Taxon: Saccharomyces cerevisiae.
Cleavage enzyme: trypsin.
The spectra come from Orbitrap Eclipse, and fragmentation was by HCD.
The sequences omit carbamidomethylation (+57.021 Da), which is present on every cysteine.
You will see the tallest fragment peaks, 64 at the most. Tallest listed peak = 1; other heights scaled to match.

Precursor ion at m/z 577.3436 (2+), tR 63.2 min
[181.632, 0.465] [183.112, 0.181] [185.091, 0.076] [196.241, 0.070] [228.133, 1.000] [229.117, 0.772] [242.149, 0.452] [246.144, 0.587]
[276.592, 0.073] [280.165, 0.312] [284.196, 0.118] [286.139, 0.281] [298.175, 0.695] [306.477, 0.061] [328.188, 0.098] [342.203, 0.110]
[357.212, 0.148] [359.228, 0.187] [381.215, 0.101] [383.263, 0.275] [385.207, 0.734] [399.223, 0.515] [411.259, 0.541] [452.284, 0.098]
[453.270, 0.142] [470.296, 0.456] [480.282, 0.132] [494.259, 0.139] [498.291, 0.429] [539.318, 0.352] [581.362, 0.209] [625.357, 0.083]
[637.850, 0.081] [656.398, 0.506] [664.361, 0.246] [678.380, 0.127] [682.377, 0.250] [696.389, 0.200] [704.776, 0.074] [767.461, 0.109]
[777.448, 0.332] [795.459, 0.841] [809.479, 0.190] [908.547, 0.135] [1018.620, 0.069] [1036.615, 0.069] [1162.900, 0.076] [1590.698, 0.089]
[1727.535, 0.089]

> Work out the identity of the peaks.
y2 (246.144); y3 (359.228); y6 (656.398); b3 (284.196); b4 (399.223); b5 (498.291); b7 (682.377); b8 (795.459); b9 (908.547); y2-18 (228.133); y2-17 (229.117); y3-17 (342.203); b4-18 (381.215); b5-18 (480.282); b7-18 (664.361); b8-18 (777.448); a5 (470.296); a8 (767.461); int PSI-18 (280.165); int GID (286.139); int PSI (298.175); int IDV (328.188); int GIDV (385.207); int PSII (411.259); int PSIIQ (539.318)

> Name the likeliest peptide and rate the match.
1. LGIDVPSIIQV (prob. 99%)

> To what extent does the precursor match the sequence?
The calculated m/z is 577.3450, so the error is -2.4 ppm.